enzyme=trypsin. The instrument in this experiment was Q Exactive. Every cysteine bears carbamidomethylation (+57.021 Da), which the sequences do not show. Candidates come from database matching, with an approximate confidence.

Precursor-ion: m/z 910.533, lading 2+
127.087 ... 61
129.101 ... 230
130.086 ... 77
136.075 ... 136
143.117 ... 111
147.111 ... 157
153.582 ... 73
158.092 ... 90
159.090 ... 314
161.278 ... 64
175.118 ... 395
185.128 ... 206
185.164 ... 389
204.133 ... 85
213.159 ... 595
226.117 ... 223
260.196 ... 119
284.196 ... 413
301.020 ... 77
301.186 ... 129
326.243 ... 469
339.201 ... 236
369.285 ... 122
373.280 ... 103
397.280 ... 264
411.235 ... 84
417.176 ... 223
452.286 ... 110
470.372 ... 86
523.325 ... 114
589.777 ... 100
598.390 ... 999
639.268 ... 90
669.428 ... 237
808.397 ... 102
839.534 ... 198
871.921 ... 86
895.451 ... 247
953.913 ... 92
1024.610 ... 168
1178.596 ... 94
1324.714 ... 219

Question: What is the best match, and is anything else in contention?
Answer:
1) LVLAVGNEGQGLAPQLLK (almost certain, 99%)

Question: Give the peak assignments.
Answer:
* 129.101 = y1-H2O
* 130.086 = y1-NH3
* 147.111 = y1
* 185.128 = int(LA)
* 185.164 = a2
* 213.159 = b2
* 226.117 = int(PQ)
* 260.196 = y2
* 284.196 = int(VLA)
* 326.243 = b3
* 339.201 = int(PQL)
* 369.285 = a4
* 373.280 = y3
* 397.280 = b4
* 452.286 = int(PQLL)
* 598.390 = y5
* 669.428 = y6
* 839.534 = y8
* 1024.610 = y10
* 1324.714 = y13